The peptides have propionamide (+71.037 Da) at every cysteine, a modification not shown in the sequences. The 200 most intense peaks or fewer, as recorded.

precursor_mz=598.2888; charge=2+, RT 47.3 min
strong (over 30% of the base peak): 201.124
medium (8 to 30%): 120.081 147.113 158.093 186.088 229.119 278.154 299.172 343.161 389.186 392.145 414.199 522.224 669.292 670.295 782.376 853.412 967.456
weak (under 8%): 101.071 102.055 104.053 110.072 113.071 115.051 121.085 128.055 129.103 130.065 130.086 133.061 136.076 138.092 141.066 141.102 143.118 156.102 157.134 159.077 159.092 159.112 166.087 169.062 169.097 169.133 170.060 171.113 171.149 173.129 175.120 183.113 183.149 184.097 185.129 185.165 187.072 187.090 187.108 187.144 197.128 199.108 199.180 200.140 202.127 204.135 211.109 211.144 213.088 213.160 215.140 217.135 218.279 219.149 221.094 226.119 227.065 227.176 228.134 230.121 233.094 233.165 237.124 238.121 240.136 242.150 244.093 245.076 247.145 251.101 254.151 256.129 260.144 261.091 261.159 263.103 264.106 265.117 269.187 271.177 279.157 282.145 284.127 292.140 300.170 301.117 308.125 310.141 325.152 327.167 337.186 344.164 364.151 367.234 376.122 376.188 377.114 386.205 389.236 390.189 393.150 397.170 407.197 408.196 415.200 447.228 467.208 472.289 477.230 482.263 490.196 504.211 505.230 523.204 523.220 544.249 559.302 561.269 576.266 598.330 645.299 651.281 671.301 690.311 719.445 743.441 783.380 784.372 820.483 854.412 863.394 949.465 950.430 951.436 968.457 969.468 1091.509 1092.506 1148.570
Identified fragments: [(147.113, "y1"), (278.154, "y2"), (407.197, "y3"), (522.224, "y4"), (669.292, "y5"), (782.376, "y6"), (853.412, "y7"), (967.456, "y8"), (229.119, "b2"), (343.161, "b3"), (414.199, "b4"), (129.103, "y1-H2O"), (130.086, "y1-NH3"), (260.144, "y2-H2O"), (389.186, "y3-H2O"), (504.211, "y4-H2O"), (651.281, "y5-H2O"), (950.430, "y8-NH3"), (211.109, "b2-H2O"), (325.152, "b3-H2O"), (397.170, "b4-NH3"), (201.124, "a2"), (386.205, "a4"), (157.134, "int AI-CO"), (158.093, "int NA-CO"), (185.129, "int AI"), (186.088, "int NA"), (200.140, "int IN-CO"), (227.065, "int DE-H2O"), (228.134, "int IN"), (233.094, "int EM-CO"), (233.165, "int IF-CO"), (245.076, "int DE"), (261.091, "int EM"), (261.159, "int IF"), (263.103, "int FD"), (299.172, "int INA"), (376.188, "int IFD"), (392.145, "int FDE"), (447.228, "int AIFD"), (505.230, "int IFDE"), (102.055, "imm. E"), (104.053, "imm. M"), (120.081, "imm. F"), (121.085, "imm. F 13C"), (187.090, "int NA 13C"), (202.127, "a2 13C"), (230.121, "b2 13C"), (264.106, "int FD 13C"), (279.157, "y2 13C"), (344.164, "b3 13C"), (390.189, "y3-H2O 13C"), (393.150, "int FDE 13C"), (415.200, "b4 13C"), (670.295, "y5 13C"), (671.301, "y5 13C2"), (783.380, "y6 13C"), (854.412, "y7 13C"), (951.436, "y8-NH3 13C"), (968.457, "y8 13C"), (969.468, "y8 13C2")]
Putative IDs:
  DINAIFDEMK | 99%
Molecular formula: C52H82N12O18S
Theoretical neutral mass: 1194.5591 Da
Mass error: +3.3 ppm
Bond coverage: 8 of 9
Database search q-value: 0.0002
Order taken from the database: D1-I2

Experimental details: Proteins were subjected to digestion with trypsin. The instrument in this experiment was Q Exactive.